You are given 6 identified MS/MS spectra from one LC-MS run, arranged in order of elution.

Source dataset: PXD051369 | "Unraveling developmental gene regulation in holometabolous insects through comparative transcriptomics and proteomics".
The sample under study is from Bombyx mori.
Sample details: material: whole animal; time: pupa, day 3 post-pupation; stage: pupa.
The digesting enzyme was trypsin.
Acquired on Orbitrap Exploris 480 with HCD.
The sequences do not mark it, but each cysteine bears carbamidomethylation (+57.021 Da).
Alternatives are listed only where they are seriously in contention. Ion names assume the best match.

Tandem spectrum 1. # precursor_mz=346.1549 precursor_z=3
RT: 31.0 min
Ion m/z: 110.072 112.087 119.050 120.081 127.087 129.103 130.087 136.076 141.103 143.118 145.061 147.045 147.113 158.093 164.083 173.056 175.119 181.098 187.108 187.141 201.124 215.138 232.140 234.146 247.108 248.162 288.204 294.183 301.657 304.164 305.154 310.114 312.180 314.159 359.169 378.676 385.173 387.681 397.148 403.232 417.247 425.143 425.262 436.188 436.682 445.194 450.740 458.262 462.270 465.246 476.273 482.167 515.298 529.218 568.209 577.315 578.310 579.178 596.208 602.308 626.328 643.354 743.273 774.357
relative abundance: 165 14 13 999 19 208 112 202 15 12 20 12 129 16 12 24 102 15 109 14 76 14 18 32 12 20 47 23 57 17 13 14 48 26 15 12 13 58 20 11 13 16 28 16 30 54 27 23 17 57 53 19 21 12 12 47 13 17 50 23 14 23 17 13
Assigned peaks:
- 110.072: immonium H
- 120.081: immonium F
- 129.103: y1-H2O
- 130.087: y1-NH3
- 145.061: internal-DG-CO
- 147.113: y1
- 173.056: internal-DG
- 294.183: y2
- 301.657: y5 2+
- 310.114: internal-GDH
- 359.169: y6 2+
- 378.676: y7-H2O 2+
- 387.681: y7 2+
- 425.143: internal-DGDH
- 436.188: y8-H2O 2+
- 436.682: y8-NH3 2+
- 445.194: y8 2+
- 465.246: y4
- 602.308: y5
- 743.273: b7
- 774.357: y7
Putative peptide: FDGDHGNFK (99%)
Molecular formula: C46H61N13O15
Bonds covered: 7 of 8
Taxon: Bombyx mori

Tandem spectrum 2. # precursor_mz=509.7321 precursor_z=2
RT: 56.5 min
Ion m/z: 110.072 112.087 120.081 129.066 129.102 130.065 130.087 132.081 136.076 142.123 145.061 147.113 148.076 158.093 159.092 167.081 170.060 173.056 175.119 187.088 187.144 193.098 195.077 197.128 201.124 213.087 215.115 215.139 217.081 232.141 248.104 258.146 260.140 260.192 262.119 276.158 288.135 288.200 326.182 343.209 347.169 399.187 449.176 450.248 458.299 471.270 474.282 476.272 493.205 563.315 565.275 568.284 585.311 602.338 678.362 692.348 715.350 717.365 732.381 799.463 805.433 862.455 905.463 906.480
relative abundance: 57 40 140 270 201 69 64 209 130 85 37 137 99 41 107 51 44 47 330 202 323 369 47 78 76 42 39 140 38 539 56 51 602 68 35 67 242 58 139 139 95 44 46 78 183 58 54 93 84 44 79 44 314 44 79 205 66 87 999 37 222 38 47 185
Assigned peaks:
- 112.087: immonium R-NH3
- 145.061: a2
- 158.093: y1-NH3
- 159.092: immonium W
- 173.056: b2
- 175.119: y1
- 288.200: y2
- 474.282: y3
- 585.311: y4-NH3
- 602.338: y4
- 717.365: y5
Putative peptide: DGEDQWIR (90%)
Molecular formula: C43H63N13O16
Bonds covered: 6 of 7
Taxon: Bombyx mori

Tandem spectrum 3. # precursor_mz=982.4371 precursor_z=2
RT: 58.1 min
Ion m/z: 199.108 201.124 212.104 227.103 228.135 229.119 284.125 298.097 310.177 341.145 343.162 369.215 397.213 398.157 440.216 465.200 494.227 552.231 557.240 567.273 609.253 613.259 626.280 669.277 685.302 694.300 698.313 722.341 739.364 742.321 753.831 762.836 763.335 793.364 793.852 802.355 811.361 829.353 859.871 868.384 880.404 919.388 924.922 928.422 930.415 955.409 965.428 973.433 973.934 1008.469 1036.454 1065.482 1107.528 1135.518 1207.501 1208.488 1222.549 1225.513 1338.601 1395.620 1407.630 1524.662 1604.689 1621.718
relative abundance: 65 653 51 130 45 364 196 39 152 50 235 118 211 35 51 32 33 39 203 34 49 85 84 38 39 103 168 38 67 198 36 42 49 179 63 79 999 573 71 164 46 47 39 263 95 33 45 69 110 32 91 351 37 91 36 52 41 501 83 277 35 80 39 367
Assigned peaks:
- 199.108: internal-PE-CO
- 201.124: a2
- 212.104: internal-NP
- 227.103: internal-PE
- 228.135: internal-LN
- 229.119: b2
- 284.125: internal-PEG
- 298.097: internal-CH
- 310.177: y2
- 341.145: internal-NPE
- 343.162: b3
- 397.213: y3
- 440.216: b4
- 552.231: b5-NH3
- 557.240: y4
- 609.253: b6-NH3
- 613.259: y10 2+
- 626.280: b6
- 685.302: y5
- 694.300: internal-PEGICH
- 698.313: y12 2+
- 722.341: b7-NH3
- 739.364: b7
- 742.321: y6
- 753.831: y13-H2O 2+
- 762.836: y13 2+
- 763.335: y13 2+ iso1
- 802.355: y14-H2O 2+
- 811.361: y14 2+
- 829.353: y7
- 859.871: y15-NH3 2+
- 868.384: y15 2+
- 924.922: y16 2+
- 928.422: y8
- 973.433: prec-H2O 2+
- 973.934: prec-NH3 2+
- 1036.454: b9
- 1065.482: y9
- 1107.528: a10
- 1135.518: b10
- 1207.501: y10-H2O
- 1208.488: y10-NH3
- 1222.549: b11
- 1225.513: y10
- 1338.601: y11
- 1395.620: y12
- 1407.630: b13
- 1524.662: y13
- 1604.689: y14-NH3
- 1621.718: y14
Putative peptide: DLNPEGICHVSGQCSYK (99%)
Molecular formula: C81H126N24O29S2
Bonds covered: 15 of 16
Taxon: Bombyx mori

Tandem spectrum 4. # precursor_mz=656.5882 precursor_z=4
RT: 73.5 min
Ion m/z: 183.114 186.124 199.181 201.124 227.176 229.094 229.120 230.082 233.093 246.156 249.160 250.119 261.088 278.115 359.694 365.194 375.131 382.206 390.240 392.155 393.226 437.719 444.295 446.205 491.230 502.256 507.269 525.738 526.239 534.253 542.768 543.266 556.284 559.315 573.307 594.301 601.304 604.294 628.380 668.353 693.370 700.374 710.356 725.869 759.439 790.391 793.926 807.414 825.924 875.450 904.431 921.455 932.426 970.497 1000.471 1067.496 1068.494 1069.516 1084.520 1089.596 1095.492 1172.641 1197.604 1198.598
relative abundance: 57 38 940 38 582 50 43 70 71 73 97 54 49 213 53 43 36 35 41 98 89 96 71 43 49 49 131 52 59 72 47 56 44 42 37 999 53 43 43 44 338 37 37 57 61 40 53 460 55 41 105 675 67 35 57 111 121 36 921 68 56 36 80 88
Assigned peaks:
- 365.194: b3
- 437.719: b7 2+
- 444.295: y4
- 502.256: b4
- 559.315: y5
- 668.353: y12 2+
- 725.869: y13 2+
- 759.439: y7
- 793.926: y15-CH4SO 2+
- 825.924: y15 2+
- 875.450: y16 2+
- 1089.596: y10
- 1198.598: y21 2+
Putative peptide: LNHHPFQVSIDVM(+15.99)SDKTVDAVVR (90%)
Molecular formula: C114H183N33O36S
Bonds covered: 11 of 22
Probably mixed in: LLYNNVSNFAR/2 at m/z 655.85, with b2 227.176, y2 246.156, b3 390.240, y3 393.226, y4 507.269, y5 594.301, y6 693.370, y7 807.414, y8 921.455, y9 1084.520, y10 1197.604

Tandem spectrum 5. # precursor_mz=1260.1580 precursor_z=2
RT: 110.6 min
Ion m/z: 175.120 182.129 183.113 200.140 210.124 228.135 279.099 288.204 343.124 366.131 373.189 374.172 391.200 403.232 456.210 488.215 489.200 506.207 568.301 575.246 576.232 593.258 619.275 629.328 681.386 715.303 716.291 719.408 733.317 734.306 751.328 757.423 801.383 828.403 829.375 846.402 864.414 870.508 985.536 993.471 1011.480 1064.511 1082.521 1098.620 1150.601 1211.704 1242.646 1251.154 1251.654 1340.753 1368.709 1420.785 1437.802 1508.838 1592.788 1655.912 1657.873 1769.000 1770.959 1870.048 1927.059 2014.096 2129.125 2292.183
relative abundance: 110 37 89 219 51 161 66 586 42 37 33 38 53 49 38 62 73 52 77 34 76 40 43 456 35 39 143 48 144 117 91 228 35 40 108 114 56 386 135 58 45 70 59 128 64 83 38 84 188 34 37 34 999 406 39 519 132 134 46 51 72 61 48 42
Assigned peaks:
- 175.120: y1
- 200.140: a2
- 210.124: b2-H2O
- 228.135: b2
- 279.099: internal-YD
- 288.204: y2
- 366.131: internal-YDS
- 373.189: b3-H2O
- 374.172: b3-NH3
- 391.200: b3
- 403.232: y3
- 488.215: b4-H2O
- 489.200: b4-NH3
- 568.301: internal-PEILD
- 575.246: b5-H2O
- 576.232: b5-NH3
- 593.258: b5
- 629.328: y5
- 681.386: internal-PEILDI
- 719.408: y12 2+
- 733.317: b7-H2O
- 734.306: b7-NH3
- 751.328: b7
- 757.423: y6
- 846.402: b8-H2O
- 864.414: b8
- 870.508: y7
- 985.536: y8
- 993.471: b9-H2O
- 1011.480: b9
- 1064.511: b10-H2O
- 1082.521: b10
- 1098.620: y9
- 1211.704: y10
- 1251.154: prec-H2O 2+
- 1251.654: prec-NH3 2+
- 1340.753: y11
- 1420.785: y12-NH3
- 1437.802: y12
- 1508.838: y13
- 1655.912: y14
- 1769.000: y15
- 1870.048: y16
- 1927.059: y17
- 2014.096: y18
- 2129.125: y19
- 2292.183: y20
Putative peptide: QVYDSGTIFAPEILDIKPEDLR (99%)
Molecular formula: C114H179N27O37
Bonds covered: 19 of 21

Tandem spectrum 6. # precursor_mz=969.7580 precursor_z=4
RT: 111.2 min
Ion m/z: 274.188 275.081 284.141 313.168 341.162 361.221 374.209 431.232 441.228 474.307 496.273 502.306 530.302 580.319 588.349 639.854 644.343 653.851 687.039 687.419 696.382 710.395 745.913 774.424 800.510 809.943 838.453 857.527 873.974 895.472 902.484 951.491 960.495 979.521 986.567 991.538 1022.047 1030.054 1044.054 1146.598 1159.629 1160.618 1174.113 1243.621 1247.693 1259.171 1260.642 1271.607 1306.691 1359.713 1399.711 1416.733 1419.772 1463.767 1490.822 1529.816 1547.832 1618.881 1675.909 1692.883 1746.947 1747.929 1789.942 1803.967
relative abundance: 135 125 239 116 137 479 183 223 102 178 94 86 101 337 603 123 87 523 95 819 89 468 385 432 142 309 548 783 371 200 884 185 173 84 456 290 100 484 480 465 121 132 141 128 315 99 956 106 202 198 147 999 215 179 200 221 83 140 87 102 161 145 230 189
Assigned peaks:
- 274.188: y2
- 275.081: internal-NC
- 284.141: internal-PW
- 341.162: internal-GPW
- 361.221: y3
- 374.209: internal-PYL
- 431.232: internal-PYLG
- 474.307: y4
- 496.273: b8 2+
- 530.302: internal-PYLGV
- 580.319: b10 2+
- 588.349: y5
- 644.343: internal-PYLGVN
- 653.851: b11 2+
- 687.419: y6
- 710.395: b12 2+
- 745.913: b13 2+
- 774.424: b14 2+
- 800.510: y7
- 809.943: b15 2+
- 838.453: b16 2+
- 857.527: y8
- 873.974: b17 2+
- 895.472: y16 2+
- 902.484: b18 2+
- 986.567: y9
- 991.538: b8
- 1044.054: b20 2+
- 1146.598: y10
- 1159.629: b10
- 1174.113: b22 2+
- 1243.621: y11-NH3
- 1259.171: b24 2+
- 1260.642: y11
- 1306.691: b11
- 1359.713: y12
- 1399.711: y13-NH3
- 1416.733: y13
- 1419.772: b12
- 1490.822: b13
- 1529.816: y14
- 1547.832: b14
- 1618.881: b15
- 1675.909: b16
- 1692.883: y15
- 1746.947: b17
- 1789.942: y16
- 1803.967: b18
Putative peptide: LLEHLNRDPAFLAGAGAGPWPYLGVNCEGIVNLSVR (99%)
Molecular formula: C175H271N49O49S
Bonds covered: 25 of 35
Taxon: Bombyx mori